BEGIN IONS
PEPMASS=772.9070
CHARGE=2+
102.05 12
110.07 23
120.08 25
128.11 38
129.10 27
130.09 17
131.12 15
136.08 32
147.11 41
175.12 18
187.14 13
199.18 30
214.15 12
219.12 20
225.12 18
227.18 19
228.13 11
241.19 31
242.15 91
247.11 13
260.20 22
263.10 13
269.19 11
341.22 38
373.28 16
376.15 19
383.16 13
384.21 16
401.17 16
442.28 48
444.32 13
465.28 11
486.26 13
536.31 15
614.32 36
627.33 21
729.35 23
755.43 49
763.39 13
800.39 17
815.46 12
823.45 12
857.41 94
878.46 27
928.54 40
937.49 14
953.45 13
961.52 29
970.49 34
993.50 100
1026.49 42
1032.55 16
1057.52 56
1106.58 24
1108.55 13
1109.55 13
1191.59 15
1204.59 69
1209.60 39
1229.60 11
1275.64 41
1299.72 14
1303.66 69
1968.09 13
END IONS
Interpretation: IQVFSLGAN[+0.9840]GDGPLR (almost certain, 99%)
Modifications: deamidation on N9
Elemental formula: C68H109N19O22
Stretches of unproven order: I1-Q2, G10-D11, G12-L14
Ions assigned: 857.41 is y9 | 242.15 is b2 | 1303.66 is y13 | 1204.59 is y12 | 1057.52 is y11 | 442.28 is y4 | 341.22 is b3 | 614.32 is y6 | 970.49 is y10 | 120.08 is immonium F | 729.35 is y7 | 175.12 is y1 | 225.12 is b2-NH3 | 800.39 is y8 | 214.15 is a2

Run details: The origin of the sample is Nicotiana benthamiana. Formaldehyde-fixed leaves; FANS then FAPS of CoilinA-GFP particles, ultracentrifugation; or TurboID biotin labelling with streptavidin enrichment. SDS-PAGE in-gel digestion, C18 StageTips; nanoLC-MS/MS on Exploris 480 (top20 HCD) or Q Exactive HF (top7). Recorded for this sample: material: leaf nuclear fractions and isolated Cajal bodies; extract: fluorescence-activated sorted nuclei and particles, crosslink reversed; method: label-free, Orbitrap Exploris 480, top20 HCD; pooled peak list. Enzymatic digestion was performed using trypsin. Fragment m/z values are singly charged equivalents where a charge could be assigned, and as recorded otherwise.